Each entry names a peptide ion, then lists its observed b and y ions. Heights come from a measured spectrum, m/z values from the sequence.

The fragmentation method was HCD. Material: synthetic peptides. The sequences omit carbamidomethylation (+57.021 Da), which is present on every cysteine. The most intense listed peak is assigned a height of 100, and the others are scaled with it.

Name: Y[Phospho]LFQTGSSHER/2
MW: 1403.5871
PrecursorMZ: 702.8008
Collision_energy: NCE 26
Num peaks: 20
175.119 13 y1
304.162 8 y2
357.121 50 b2
387.180 1 y7^2
441.220 9 y3
451.210 9 y8^2
504.189 21 b3
524.744 94 y9^2
528.253 12 y4
581.286 10 y10^2
615.284 11 y5
632.248 10 b4
672.306 65 y6
733.296 13 b5
773.354 100 y7
790.317 1 b6
901.412 60 y8
1048.481 27 y9
1101.440 3 b9
1230.483 6 b10

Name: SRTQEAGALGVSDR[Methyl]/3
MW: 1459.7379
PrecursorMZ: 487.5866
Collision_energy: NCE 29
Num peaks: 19
189.135 16 y1
301.648 1 b5^2
304.162 2 y2
330.687 5 y6^2
365.678 5 b7^2
391.194 30 y3
401.196 8 b8^2
457.738 2 b9^2
473.247 5 b4
490.262 18 y4
547.283 100 y5
602.289 9 b5
660.367 19 y6
673.326 9 b6
730.348 25 b7
788.426 8 y8
801.385 67 b8
914.469 2 b9
971.490 8 b10

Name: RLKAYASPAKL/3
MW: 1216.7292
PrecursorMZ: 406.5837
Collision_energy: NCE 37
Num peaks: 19
132.102 55 y1
214.647 24 y4^2
235.166 39 b4^2
260.197 100 y2
270.192 32 b2
316.698 8 b5^2
331.234 28 y3
352.216 5 b6^2
395.732 15 b7^2
398.287 79 b3
428.287 83 y4
444.259 22 b8^2
469.325 75 b4
515.319 30 y5
586.356 18 y6
632.388 28 b5
703.425 33 b6
790.457 51 b7
958.547 11 b9

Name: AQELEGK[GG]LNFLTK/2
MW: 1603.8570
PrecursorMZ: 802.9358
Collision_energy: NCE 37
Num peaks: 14
147.113 22 y1
200.103 100 b2
248.160 39 y2
329.146 77 b3
361.245 15 y3
442.230 6 b4
508.313 17 y4
622.356 30 y5
735.440 30 y6
977.578 10 y7
1034.599 44 y8
1163.642 31 y9
1276.726 16 y10
1405.769 11 y11

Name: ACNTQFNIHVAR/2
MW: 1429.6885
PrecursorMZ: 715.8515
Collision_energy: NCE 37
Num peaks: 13
175.119 95 y1
232.075 59 b2
246.156 42 y2
345.224 39 y3
346.118 11 b3
447.166 30 b4
482.283 67 y4
595.367 28 y5
709.410 66 y6
856.479 100 y7
984.537 39 y8
1085.585 57 y9
1199.628 47 y10

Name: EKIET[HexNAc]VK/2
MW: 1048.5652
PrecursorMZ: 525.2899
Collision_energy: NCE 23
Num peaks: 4
258.145 21 b2
371.229 18 b3
460.769 16 y6^2
792.435 100 y5

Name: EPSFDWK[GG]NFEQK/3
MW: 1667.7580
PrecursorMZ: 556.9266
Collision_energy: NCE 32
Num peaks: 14
147.113 26 y1
275.171 26 y2
276.145 3 y4^2
404.214 18 y3
454.235 13 y6^2
547.275 24 y7^2
551.282 34 y4
604.788 11 y8^2
665.325 100 y5
678.323 5 y9^2
721.839 6 y10^2
907.463 24 y6
1093.542 8 y7
1208.569 7 y8